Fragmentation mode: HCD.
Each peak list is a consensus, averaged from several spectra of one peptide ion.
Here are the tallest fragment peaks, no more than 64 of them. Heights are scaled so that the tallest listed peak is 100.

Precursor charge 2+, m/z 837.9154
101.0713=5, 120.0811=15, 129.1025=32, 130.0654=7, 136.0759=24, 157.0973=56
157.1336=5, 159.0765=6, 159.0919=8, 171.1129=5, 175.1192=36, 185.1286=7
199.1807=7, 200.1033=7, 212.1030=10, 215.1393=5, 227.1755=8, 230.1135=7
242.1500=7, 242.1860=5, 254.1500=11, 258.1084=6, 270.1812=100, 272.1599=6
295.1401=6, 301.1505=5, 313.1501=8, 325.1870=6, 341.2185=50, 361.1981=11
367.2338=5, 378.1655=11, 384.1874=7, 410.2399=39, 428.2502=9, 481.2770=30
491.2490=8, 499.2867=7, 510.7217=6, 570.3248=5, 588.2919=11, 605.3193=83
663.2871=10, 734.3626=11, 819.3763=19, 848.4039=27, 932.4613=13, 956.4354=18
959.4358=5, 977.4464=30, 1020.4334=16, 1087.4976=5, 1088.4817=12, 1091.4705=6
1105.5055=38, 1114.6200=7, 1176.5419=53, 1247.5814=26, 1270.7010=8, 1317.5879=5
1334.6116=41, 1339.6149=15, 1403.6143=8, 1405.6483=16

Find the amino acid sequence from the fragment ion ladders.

Taking the precursor at m/z 837.9154 with its charge of 2+, we get a neutral mass of 1673.816 Da.

y series from the C-terminal end, starting value H2O + H+ (19.018):
y1 175.1192: +156.1014 = R
y2 361.1981: +186.0789 = W
y4 605.3193: +244.1212 = perhaps F + P, or L/I + M (order unknown)
y5 734.3626: +129.0433 = E
y6 848.4039: +114.0413 = N
y7 977.4464: +129.0425 = E
y8 1105.5055: +128.0591 = Q
y9 1176.5419: +71.0364 = A
y10 1247.5814: +71.0395 = A
y11 1334.6116: +87.0302 = S
y12 1405.6483: +71.0367 = A
Gap from the last y ion to MH+: 269.18 = perhaps L/I + R (order unknown)

b series from the N-terminal end, starting value H+ (1.007):
b? 157.0973: +156.0900 = perhaps R, or G + V (order unknown)
b? 270.1812: +113.0839 = L/I
b? 341.2185: +71.0373 = A
b? 428.2502: +87.0317 = S
b? 499.2867: +71.0365 = A
b? 570.3248: +71.0381 = A

Reading, N- to C-terminus: [156.0900 Da]LASAAQENE[244.1212 Da]WR (unresolved stretches are given as masses). Mass does not tell L from I, so L stands for either.

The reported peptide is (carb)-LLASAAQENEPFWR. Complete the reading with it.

156.0900 Da is (carb)-L, whose residues add up to 156.090.
244.1212 Da is PF, whose residues add up to 244.121.
Calculated mass 1673.816 Da; observed 1673.816 Da.

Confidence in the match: almost certain, 99%
Peak labels: 270.1812: b2, 605.3193: y4, 157.0973: b1, 1176.5419: y9, 341.2185: b3, 1334.6116: y11, 410.2399: b4-H2O, 1105.5055: y8, 175.1192: y1, 129.1025: a1, 977.4464: y7, 481.2770: b5-H2O, 848.4039: y6, 1247.5814: y10, 1405.6483: y12, 120.0811: imm(F), 1088.4817: y8-NH3, 254.1500: int. LAS-H2O, 734.3626: y5, 588.2919: y4-NH3, 361.1981: y2, 212.1030: int. ASA-H2O, 428.2502: b4, 159.0919: imm(W), 230.1135: int. ASA, 185.1286: int. LA, 200.1033: int. AQ, 499.2867: b5, 159.0765: int. AS, 272.1599: int. LAS, 258.1084: int. QE, 1317.5879: y11-NH3, 242.1860: a2, 157.1336: int. LA-CO, 301.1505: int. ASAA, 570.3248: b6, 1087.4976: y8-H2O, 101.0713: imm(Q), 959.4358: y7-H2O